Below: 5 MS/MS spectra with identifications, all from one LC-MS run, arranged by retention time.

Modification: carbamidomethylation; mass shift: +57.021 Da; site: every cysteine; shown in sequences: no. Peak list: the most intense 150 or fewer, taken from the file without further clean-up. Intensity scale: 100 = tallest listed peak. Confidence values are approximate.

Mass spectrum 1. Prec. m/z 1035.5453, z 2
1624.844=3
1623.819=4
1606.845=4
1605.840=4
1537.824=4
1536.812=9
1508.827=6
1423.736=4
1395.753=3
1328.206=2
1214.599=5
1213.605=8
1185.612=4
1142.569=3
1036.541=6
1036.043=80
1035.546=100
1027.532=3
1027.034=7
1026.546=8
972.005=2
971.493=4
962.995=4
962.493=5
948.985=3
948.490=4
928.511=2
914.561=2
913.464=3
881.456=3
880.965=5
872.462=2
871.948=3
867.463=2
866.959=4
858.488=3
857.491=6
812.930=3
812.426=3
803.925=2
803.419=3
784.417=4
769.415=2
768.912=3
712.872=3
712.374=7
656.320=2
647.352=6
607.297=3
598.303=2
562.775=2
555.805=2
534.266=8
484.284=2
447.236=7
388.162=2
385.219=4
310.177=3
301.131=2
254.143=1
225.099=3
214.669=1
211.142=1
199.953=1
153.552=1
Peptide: RLDVYHEQTAPLISHYK
Reliability: very strong, 99%
Matched intensity: 91% | Order not fixed by the main ion series: R1-D3, Q8-T9, P11-L12
Fragment annotation: 211.14 internal PL, 225.10 internal SH, 301.13 internal YH, 310.18 y2, 385.22 b3, 388.16 internal SHY, 447.24 y3, 484.28 b4, 534.27 y4, 562.78 b9-H2O^2+, 598.30 b10-H2O^2+, 607.30 b10^2+, 647.35 b5, 712.37 b12^2+, 712.87 b12^2+ 13C, 768.91 b13^2+, 769.42 b13^2+ 13C, 784.42 b6, 803.42 b14-H2O^2+, 803.93 b14-H2O^2+ 13C, 812.43 b14^2+, 812.93 b14^2+ 13C, 857.49 y7, 858.49 y7 13C, 871.95 b15-H2O^2+, 872.46 b15-NH3^2+, 880.97 b15^2+, 913.46 b7, 928.51 y8, 948.49 y16-H2O^2+, 948.99 y16-H2O^2+ 13C, 962.49 b16^2+, 963.00 b16^2+ 13C, 1026.55 parent-H2O^2+, 1027.03 parent-NH3^2+, 1027.53 parent-NH3^2+ 13C, 1035.55 parent^2+, 1036.04 parent^2+ 13C, 1036.54 parent^2+ 13C2, 1142.57 b9, 1213.61 b10, 1214.60 b10 13C, 1423.74 b12, 1508.83 a13, 1536.81 b13, 1537.82 b13 13C, 1605.84 b14-H2O, 1606.85 b14-H2O 13C, 1623.82 b14

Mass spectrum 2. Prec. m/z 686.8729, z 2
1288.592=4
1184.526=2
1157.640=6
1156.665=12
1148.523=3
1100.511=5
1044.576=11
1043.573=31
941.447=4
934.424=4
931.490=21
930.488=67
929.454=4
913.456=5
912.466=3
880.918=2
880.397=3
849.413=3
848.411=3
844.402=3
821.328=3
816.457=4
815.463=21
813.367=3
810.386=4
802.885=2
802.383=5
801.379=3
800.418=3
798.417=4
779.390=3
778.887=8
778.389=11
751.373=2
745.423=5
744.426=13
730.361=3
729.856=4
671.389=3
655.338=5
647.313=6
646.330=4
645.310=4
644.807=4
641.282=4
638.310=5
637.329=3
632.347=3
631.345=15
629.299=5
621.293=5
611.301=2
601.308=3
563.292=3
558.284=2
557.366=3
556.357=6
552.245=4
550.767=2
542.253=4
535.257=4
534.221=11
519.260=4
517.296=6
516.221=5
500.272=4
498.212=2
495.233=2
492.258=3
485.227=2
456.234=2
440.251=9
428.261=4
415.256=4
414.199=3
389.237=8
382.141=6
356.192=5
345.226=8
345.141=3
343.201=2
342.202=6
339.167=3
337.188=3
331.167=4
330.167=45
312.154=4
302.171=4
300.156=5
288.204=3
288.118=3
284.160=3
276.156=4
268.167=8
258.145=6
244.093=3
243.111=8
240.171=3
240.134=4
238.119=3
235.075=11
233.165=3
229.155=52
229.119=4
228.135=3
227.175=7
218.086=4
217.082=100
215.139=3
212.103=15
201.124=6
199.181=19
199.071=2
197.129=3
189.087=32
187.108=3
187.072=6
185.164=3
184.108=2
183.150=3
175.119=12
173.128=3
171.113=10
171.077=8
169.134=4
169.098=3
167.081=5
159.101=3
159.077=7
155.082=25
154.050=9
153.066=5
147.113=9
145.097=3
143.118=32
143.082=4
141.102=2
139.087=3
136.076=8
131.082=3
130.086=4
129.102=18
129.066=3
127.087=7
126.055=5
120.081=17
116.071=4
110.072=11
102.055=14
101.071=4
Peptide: SELIDALNQLEK
Reliability: very strong, 99%
Matched intensity: 49% | Order not fixed by the main ion series: S1-E2
Fragment annotation: 101.07 Imm-Q, 102.06 Imm-E, 129.10 y1-H2O, 130.09 y1-NH3, 147.11 y1, 159.08 internal DA-CO, 187.07 internal DA, 189.09 a2, 199.07 b2-H2O, 199.18 internal LI-CO, 201.12 internal ID-CO, 217.08 b2, 218.09 b2 13C, 227.18 internal LI, 228.14 internal LN, 229.12 internal ID, 243.11 internal NQ, 258.15 y2-H2O, 276.16 y2, 300.16 internal IDA, 302.17 a3, 312.15 b3-H2O, 330.17 b3, 331.17 b3 13C, 342.20 internal LID, 356.19 internal LNQ, 389.24 y3, 414.20 internal DALN, 500.27 y4-NH3, 517.30 y4, 558.28 b5, 611.30 b6-H2O, 631.35 y5, 632.35 y5 13C, 744.43 y6, 745.42 y6 13C, 815.46 y7, 913.46 y8-NH3, 930.49 y8, 931.49 y8 13C, 1043.57 y9, 1044.58 y9 13C, 1156.67 y10

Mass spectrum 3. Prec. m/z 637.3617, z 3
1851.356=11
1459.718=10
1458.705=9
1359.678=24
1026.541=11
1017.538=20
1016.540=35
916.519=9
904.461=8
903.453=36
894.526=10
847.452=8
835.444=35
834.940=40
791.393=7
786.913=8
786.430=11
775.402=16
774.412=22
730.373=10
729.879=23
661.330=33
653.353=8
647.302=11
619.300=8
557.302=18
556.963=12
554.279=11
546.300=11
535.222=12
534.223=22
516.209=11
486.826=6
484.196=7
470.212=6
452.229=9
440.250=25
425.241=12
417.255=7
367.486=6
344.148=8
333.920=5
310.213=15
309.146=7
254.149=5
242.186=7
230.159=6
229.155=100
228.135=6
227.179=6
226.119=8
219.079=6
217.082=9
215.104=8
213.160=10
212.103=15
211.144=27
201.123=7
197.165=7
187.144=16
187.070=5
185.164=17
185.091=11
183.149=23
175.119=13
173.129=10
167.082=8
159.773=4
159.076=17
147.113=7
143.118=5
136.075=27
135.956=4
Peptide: KLPLVDEVLELDEKNR
Reliability: very strong, 99%
Matched intensity: 41% | Order not fixed by the main ion series: K1-L2, D6-V8, K14-N15
Fragment annotation: 175.12 y1, 242.19 b2, 310.21 internal PLV, 344.15 internal VDE, 417.26 y3, 425.24 internal PLVD, 452.23 y7^2+, 546.30 y4, 554.28 internal PLVDE, 556.96 y14^3+, 557.30 y14^3+ 13C, 653.35 internal PLVDEV, 661.33 y5, 729.88 y12^2+, 774.41 y6, 786.43 y13^2+, 834.94 y14^2+, 835.44 y14^2+ 13C, 894.53 b8, 903.45 y7, 904.46 y7 13C, 1016.54 y8, 1017.54 y8 13C, 1359.68 y11

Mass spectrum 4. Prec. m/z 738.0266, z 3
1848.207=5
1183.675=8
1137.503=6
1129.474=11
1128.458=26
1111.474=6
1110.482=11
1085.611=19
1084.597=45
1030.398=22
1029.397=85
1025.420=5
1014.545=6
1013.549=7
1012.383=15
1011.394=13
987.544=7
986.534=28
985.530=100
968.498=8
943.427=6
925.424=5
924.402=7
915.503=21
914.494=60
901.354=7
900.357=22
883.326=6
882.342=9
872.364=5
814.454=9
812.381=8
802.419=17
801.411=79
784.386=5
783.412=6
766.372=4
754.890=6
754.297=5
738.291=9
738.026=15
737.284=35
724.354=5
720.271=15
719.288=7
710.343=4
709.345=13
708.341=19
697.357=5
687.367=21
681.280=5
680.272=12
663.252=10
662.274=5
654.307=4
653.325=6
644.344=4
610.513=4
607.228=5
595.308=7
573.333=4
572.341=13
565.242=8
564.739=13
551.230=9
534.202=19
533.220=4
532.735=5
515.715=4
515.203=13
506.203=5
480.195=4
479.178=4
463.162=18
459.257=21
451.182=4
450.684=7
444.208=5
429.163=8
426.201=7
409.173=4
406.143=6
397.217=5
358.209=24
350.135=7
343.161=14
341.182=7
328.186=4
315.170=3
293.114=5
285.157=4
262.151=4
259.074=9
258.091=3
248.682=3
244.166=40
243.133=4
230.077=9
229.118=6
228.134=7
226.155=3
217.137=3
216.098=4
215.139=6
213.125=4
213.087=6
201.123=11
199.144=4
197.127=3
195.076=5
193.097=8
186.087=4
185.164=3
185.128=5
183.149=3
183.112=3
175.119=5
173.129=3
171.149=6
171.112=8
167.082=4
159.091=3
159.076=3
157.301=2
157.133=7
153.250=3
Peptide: QM[+15.9949]FGAEGYEVVAINDLTNPK
Reliability: very strong, 99%
Matched intensity: 68% | Order not fixed by the main ion series: Q1-G4, G7-Y8, P19-K20
Fragment annotation: 157.13 internal AI-CO, 171.11 internal VA, 171.15 internal VV-CO, 185.13 internal AI, 197.13 internal LT-H2O, 199.14 internal VV, 201.12 internal EV-CO, 215.14 internal LT, 216.10 internal TN, 226.16 y2-H2O, 228.13 internal IN, 229.12 internal EV, 230.08 internal ND, 244.17 y2, 258.09 b2-H2O, 259.07 b2-NH3, 293.11 internal YE, 328.19 internal EVV, 341.18 y3-NH3, 343.16 internal IND, 350.14 internal EGY, 358.21 y3, 406.14 b3-NH3, 444.21 internal NDLT, 459.26 y4, 463.16 b4-NH3, 479.18 internal EGYE, 480.20 b4, 533.22 b5-H2O, 534.20 b5-NH3, 551.23 b5, 572.34 y5, 663.25 b6-NH3, 680.27 b6, 681.28 b6 13C, 687.37 y6, 719.29 b7-H2O, 720.27 b7-NH3, 738.03 parent^3+, 784.39 y7-NH3, 801.41 y7, 802.42 y7 13C, 872.36 a8, 882.34 b8-H2O, 883.33 b8-NH3, 900.36 b8, 901.35 b8 13C, 914.49 y8, 915.50 y8 13C, 968.50 y9-NH3, 985.53 y9, 986.53 y9 13C, 987.54 y9 13C2, 1011.39 b9-H2O, 1029.40 b9, 1030.40 b9 13C, 1084.60 y10, 1128.46 b10, 1183.68 y11

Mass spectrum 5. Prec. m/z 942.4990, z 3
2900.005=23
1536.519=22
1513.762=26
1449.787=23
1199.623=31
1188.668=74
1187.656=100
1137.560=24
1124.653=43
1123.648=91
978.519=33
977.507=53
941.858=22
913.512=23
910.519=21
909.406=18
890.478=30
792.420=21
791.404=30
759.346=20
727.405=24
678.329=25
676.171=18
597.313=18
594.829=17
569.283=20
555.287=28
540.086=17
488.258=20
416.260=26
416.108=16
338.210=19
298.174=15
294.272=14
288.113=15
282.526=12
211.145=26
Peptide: QLLPIYDKPMIYYPLSVLM[+15.9949]DAGIR
Reliability: strong, 90%
Matched intensity: 55% | Order not fixed by the main ion series: Q1-I11, P14-L15, M19-D20, A21-R24
Fragment annotation: 298.17 internal PLS, 338.21 b3-NH3, 416.26 y4, 678.33 y6, 727.41 y7-CH4SO, 791.40 y7, 890.48 y8, 913.51 y9-CH4SO, 977.51 y9, 1123.65 y11-CH4SO, 1124.65 y11-CH4SO 13C, 1187.66 y11, 1188.67 y11 13C, 1513.76 y13

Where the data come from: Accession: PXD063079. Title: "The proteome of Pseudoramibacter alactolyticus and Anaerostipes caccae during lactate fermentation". The study covers Anaerostipes caccae and Pseudoramibacter alactolyticus. Proteomics of the chain-elongating bacteria Pseudoramibacter alactolyticus and Anaerostipes caccae grown on lactate with added acetate. For P. alactolyticus, the effect of leaving out acetate on the soluble proteome was also tested by comparing cultures grown on lactate with and without acetate. Sample details: material: cells; time: mid-exponential phase. Digested with trypsin. Acquisition: HCD on Q Exactive.